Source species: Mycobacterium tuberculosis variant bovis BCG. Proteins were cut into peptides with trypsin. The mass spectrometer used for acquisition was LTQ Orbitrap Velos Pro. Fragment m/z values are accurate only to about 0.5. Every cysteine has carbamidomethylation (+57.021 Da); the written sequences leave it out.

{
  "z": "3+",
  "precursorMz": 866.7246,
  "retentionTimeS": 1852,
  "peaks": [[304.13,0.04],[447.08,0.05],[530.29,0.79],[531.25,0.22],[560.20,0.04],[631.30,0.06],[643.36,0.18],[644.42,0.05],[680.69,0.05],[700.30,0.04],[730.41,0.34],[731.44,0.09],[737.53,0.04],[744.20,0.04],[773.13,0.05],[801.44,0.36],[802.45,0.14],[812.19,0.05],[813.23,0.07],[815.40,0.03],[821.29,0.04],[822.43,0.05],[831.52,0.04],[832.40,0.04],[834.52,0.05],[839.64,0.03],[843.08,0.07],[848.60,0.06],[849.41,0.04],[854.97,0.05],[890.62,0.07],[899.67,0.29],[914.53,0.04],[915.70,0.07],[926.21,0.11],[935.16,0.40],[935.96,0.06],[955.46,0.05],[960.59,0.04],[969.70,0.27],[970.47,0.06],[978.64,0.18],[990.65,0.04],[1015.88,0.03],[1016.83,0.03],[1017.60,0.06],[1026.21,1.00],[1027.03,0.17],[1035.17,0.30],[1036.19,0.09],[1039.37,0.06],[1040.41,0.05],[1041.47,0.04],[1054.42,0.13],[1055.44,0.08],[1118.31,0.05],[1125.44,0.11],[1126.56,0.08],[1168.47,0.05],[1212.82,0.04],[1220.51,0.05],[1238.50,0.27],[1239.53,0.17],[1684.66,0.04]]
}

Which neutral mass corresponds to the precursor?
Take the m/z, subtract 1.00728, multiply what remains by 3, and you get 2597.152 Da.

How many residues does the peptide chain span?
Residues: 24.

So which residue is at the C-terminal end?
Residue: arginine (R).

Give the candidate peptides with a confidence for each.
AYESGDGQM[Oxidation]VAITDDDIASLPEER [near certain]

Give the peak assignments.
  304.13 y2
  530.29 y4
  531.25 y4 13C
  643.36 y5
  644.42 y5 13C
  730.41 y6
  731.44 y6 13C
  737.53 y13^2
  773.13 y14^2
  801.44 y7
  802.45 y7 13C
  822.43 y15^2
  843.08 b16^2
  899.67 b17^2
  914.53 y8
  926.21 b18-H2O^2
  935.16 b18^2
  955.46 b9
  969.70 b19-H2O^2
  978.64 b19^2
  1026.21 b20-H2O^2
  1035.17 b20^2
  1054.42 b10
  1055.44 b10 13C
  1118.31 y21^2
  1125.44 b11
  1220.51 b12-H2O
  1238.50 b12
  1239.53 b12 13C
  1684.66 b16

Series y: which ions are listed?
y2, y4, y5, y6, y7, y8, y13, y14, y15 and y21.

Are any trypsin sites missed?
No site was missed.